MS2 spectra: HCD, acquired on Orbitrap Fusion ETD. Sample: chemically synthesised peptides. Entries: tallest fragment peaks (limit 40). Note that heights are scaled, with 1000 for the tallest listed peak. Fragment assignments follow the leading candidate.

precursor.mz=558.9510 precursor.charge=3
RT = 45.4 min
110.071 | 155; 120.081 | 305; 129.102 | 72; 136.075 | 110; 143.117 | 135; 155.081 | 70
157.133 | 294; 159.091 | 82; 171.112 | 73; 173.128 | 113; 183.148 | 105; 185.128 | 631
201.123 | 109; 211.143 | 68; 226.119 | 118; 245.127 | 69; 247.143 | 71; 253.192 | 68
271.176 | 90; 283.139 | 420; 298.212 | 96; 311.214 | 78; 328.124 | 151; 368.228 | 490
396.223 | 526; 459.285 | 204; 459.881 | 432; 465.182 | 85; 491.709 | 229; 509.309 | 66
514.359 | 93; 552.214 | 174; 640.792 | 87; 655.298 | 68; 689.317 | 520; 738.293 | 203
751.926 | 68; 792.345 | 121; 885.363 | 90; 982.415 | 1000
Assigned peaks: 328.12 = y3, 465.18 = y4, 552.21 = y5, 738.29 = y6, 885.36 = y7, 982.42 = y8, 491.71 = y8^2, 640.79 = y12^2, 689.32 = y13^2, 459.88 = y13^3, 185.13 = b2, 298.21 = b3, 157.13 = a2, 143.12 = internal GI-CO, 155.08 = internal PG, 171.11 = internal GI, 183.15 = internal LP-CO, 211.14 = internal LP, 226.12 = internal PGA, 245.13 = internal PF, 283.14 = internal PGAG, 396.22 = internal PGAGI, 655.30 = internal PFWSH, 792.35 = internal PFWSHH, 110.07 = H immonium, 120.08 = F immonium, 159.09 = W immonium
Putative peptide: LALPGAGIPFWSHHGD
Confidence: high, 99%
Competing matches: none in contention
Monoisotopic mass: 1673.8314 Da | Cleavages seen: 9 of 15 | Observed mass: 1673.831 Da | Residues the ladder does not order: L1-A2, G5-I8, H14-D16